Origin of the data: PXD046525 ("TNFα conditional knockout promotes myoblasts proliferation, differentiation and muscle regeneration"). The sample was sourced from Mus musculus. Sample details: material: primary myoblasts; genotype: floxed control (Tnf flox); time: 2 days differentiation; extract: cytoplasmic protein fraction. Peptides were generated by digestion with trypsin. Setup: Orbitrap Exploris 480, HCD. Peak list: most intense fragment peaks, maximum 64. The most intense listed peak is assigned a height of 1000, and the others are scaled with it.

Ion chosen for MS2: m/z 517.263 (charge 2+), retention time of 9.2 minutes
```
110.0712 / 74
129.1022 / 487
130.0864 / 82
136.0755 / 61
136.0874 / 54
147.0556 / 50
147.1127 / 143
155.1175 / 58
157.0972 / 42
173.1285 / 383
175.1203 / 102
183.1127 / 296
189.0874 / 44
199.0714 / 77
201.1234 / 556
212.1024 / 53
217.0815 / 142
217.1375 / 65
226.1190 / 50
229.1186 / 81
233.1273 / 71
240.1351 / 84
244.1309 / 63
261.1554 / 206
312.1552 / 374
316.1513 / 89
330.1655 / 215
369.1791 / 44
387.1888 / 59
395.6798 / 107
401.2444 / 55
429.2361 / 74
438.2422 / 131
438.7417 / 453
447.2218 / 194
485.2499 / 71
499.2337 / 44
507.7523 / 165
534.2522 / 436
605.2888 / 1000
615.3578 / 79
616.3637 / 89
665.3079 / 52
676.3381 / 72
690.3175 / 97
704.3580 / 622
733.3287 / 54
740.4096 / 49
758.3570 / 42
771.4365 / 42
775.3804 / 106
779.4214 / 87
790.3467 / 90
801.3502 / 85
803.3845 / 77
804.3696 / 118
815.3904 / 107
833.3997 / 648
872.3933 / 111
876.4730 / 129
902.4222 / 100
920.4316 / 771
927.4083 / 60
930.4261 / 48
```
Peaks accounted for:
147.1127  y1 +K
261.1554  y2 +N
447.2218  y4 +GE
534.2522  y5 +S
605.2888  y6 +A
704.3580  y7 +V
833.3997  y8 +E
920.4316  y9 +S
201.1234  b2 +LS
330.1655  b3 +E
429.2361  b4 +V
129.1022  y1-H2O
130.0864  y1-NH3
244.1309  y2-NH3
815.3904  y8-H2O
902.4222  y9-H2O
183.1127  b2-H2O
312.1552  b3-H2O
173.1285  a2
189.0874  internal SE-CO
199.0714  internal SE-H2O
217.0815  internal SE
229.1186  internal EV
316.1513  internal SEV
387.1888  internal SEVA
Putative IDs:
1. LSEVASGENK: 99%
Elemental formula: C42H72N12O18; Bond coverage: 8 of 9; Source protein: 14-3-3 protein beta/alpha (Ywhab, Q9CQV8); Position in protein: 131-140; Protein's organism: Mus musculus; Measured neutral mass: 1032.511 Da; Peptide ends: one end was not made by the enzyme